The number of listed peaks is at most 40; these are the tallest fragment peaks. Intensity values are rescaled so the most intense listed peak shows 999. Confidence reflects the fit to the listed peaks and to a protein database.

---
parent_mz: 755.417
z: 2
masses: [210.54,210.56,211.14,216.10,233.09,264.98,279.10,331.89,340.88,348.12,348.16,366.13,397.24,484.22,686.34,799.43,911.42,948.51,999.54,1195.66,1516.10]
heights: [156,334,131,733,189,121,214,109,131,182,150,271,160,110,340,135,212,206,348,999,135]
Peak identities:
  686.34 y6
  799.43 y7 +I
  999.54 y9 +TV
  1195.66 y11 +PV
  216.10 b3 +SGA
  211.14 int. IP
  397.24 int. VPVT
Candidates, best first:
1) SGAVPVTVIPLEGDR 0.90
Mods: none | Bonds covered: 5 of 14 | Order not fixed by the main ion series: S1-A3, P5-V6, T7-V8, P10-R15

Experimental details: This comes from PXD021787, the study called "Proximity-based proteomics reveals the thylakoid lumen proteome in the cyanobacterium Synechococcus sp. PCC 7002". Species listed for the study: Synechococcus sp. and Picosynechococcus sp. PCC 7002. Sample details: strain: PCC 7002; material: cells; medium: A+ medium, 37 °C, continuous light; treatment: biotin-phenol 2.5 mM 30 min then H2O2 10 mM 1 min (APEX2 labelling); extract: streptavidin enrichment of biotinylated proteins, on-bead trypsin digest. The sample was digested using trypsin. Acquired on Q Exactive HF-X. These are deconvoluted peaks, so an ion of higher charge, the precursor included, can appear at its 1+ m/z.